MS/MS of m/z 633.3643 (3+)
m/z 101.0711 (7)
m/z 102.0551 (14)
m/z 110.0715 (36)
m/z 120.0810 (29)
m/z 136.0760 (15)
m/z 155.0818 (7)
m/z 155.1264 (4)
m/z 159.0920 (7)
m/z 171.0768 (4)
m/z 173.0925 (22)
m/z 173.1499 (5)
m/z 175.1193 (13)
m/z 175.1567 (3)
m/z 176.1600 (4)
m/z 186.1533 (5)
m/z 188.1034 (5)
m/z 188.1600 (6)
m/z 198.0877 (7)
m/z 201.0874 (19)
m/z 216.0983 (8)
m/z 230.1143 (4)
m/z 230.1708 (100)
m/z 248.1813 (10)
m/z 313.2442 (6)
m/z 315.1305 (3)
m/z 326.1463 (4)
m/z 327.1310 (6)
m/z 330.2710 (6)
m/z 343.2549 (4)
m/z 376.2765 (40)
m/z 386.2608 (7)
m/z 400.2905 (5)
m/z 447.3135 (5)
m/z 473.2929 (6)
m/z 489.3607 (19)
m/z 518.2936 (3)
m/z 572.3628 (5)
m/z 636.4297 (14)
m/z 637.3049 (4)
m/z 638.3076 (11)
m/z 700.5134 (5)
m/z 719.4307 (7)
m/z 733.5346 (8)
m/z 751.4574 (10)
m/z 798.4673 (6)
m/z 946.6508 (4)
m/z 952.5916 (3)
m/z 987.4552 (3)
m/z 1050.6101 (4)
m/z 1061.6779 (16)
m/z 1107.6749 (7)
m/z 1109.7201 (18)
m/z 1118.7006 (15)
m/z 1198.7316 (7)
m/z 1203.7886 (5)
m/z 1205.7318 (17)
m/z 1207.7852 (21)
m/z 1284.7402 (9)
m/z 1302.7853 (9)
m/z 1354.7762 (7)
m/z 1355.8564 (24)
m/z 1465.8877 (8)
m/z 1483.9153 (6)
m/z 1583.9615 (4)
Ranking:
#1 AENTQFVK[TMT6plex]DFLK[TMT6plex] - almost certain, 99%
Modifications: a TMT 6/10/11-plex tag on K8 and a TMT 6/10/11-plex tag on K12; Calculated monoisotopic mass: 1897.0715 Da; Mass error: -0.2 ppm; Explained intensity: 46%; Cleavages seen: 7 of 11; Taxon: Homo sapiens; Observed mass: 1897.071 Da; Residues whose order the peaks leave open: A1-E2, T4-F6, V7-K8
Annotated peaks: 101.0711 immonium Q, 102.0551 immonium E, 120.0810 immonium F, 173.0925 a2, 201.0874 b2, 230.1708 cleaved tag, 315.1305 b3, 376.2765 y1, 489.3607 y2, 572.3628 int VK[TMT6plex]D, 636.4297 y3, 719.4307 int FVK[TMT6plex]D, 751.4574 y4, 1207.7852 y6, 1465.8877 y8-NH3, 1583.9615 y9

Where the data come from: Sample source (organism): Homo sapiens. Experimental condition: strain: iPSC line with NKX2-1 GFP and SFTPC tdTomato reporters; material: iPSC-derived alveolar epithelial type 2 cells; genotype: doxycycline-inducible KRAS G12D in AAVS1; extract: whole proteome; tmt mix: doxycycline vs vehicle. Protease for the digest: trypsin. What were the spectra measured on? Q Exactive HF-X. The software merged each recognised isotope cluster into one peak at charge 1.